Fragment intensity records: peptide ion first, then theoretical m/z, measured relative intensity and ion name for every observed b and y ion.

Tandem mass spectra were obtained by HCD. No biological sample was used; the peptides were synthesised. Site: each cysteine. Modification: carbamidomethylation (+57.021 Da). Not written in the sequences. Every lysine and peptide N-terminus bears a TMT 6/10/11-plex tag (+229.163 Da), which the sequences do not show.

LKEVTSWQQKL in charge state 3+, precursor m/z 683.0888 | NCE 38
    ion at 343.25, 1538 = b1
    ion at 350.76, 1538 = b2++
    ion at 415.28, 10000 = b3++
    ion at 464.82, 5386 = b4++
    ion at 489.36, 5386 = y2
    ion at 515.34, 6152 = b5++
    ion at 558.86, 8462 = b6++
    ion at 617.42, 6924 = y3
    ion at 651.89, 3076 = b7++
    ion at 715.92, 4614 = b8++
    ion at 745.48, 5386 = y4
    ion at 779.95, 2307 = b9++
    ion at 829.55, 1538 = b3
    ion at 853.01, 1538 = y10++
    ion at 928.62, 769 = b4
    ion at 931.56, 2307 = y5
    ion at 1018.59, 2307 = y6
    ion at 1116.70, 769 = b6
    ion at 1119.64, 2307 = y7

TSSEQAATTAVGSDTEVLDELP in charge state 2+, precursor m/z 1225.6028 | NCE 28
    ion at 116.07, 400 = y1
    ion at 229.15, 700 = y2
    ion at 331.22, 300 = b1
    ion at 418.25, 200 = b2
    ion at 634.32, 500 = b4
    ion at 762.38, 1300 = b5
    ion at 833.42, 1899 = b6
    ion at 904.46, 3301 = b7
    ion at 1005.51, 2300 = b8
    ion at 1106.55, 2600 = b9
    ion at 1177.59, 3899 = b10
    ion at 1276.66, 10000 = b11
    ion at 1333.68, 1300 = b12
    ion at 1420.71, 500 = b13
    ion at 1535.74, 400 = b14
    ion at 1636.79, 200 = b15
    ion at 1765.83, 500 = b16
    ion at 1864.90, 200 = b17

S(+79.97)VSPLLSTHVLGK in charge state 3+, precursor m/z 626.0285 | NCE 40
    ion at 376.28, 3899 = y1
    ion at 391.76, 700 = y5++
    ion at 397.17, 500 = b1
    ion at 433.30, 5498 = y2
    ion at 546.38, 10000 = y3
    ion at 583.27, 800 = b3
    ion at 645.45, 4700 = y4
    ion at 782.51, 1200 = y5
    ion at 793.41, 2500 = b5
    ion at 906.49, 900 = b6
    ion at 970.59, 500 = y7

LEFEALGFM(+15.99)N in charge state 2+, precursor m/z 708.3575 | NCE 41
    ion at 133.06, 400 = y1
    ion at 280.10, 2200 = y2
    ion at 343.25, 1400 = b1
    ion at 472.30, 3701 = b2
    ion at 619.37, 2700 = b3
    ion at 748.41, 10000 = b4
    ion at 819.45, 9800 = b5
    ion at 932.53, 2400 = b6
    ion at 989.55, 4800 = b7
    ion at 1136.62, 200 = b8